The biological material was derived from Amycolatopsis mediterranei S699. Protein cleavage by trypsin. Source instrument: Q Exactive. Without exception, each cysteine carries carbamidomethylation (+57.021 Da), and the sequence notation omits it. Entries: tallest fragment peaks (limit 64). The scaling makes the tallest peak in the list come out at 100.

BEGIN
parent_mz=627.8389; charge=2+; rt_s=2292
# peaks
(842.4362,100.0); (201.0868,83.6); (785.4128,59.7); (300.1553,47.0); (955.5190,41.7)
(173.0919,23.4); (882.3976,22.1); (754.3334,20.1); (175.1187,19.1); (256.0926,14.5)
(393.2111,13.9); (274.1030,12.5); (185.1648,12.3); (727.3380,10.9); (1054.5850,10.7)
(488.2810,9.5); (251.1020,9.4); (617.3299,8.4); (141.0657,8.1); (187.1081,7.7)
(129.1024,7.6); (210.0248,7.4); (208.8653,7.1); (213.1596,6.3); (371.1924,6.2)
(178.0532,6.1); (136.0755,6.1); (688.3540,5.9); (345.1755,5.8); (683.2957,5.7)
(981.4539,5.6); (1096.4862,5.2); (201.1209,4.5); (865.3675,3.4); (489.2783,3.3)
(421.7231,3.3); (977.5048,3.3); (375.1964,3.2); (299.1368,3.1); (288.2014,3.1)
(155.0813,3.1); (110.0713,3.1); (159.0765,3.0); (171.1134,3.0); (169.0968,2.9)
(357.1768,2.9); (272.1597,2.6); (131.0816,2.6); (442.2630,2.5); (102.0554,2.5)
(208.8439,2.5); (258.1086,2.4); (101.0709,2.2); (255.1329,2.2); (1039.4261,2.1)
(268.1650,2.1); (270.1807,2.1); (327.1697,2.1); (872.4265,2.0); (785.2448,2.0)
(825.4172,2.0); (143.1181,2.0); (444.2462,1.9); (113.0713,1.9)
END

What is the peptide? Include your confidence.
* AEVLGPAEIAER, probability 0.99

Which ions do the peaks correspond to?
175.1187 y1 | 375.1964 y3 | 488.2810 y4 | 617.3299 y5 | 688.3540 y6 | 785.4128 y7 | 393.2111 y7++ | 842.4362 y8 | 421.7231 y8++ | 955.5190 y9 | 1054.5850 y10 | 201.0868 b2 | 300.1553 b3 | 825.4172 y8-NH3 | 173.0919 a2 | 272.1597 a3 | 143.1181 internal-LG-CO | 155.0813 internal-GP | 169.0968 internal-PA | 171.1134 internal-LG | 185.1648 internal-VL-CO | 213.1596 internal-VL | 268.1650 internal-LGP | 270.1807 internal-VLG | 102.0554 imm. E

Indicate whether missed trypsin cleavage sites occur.
No, none.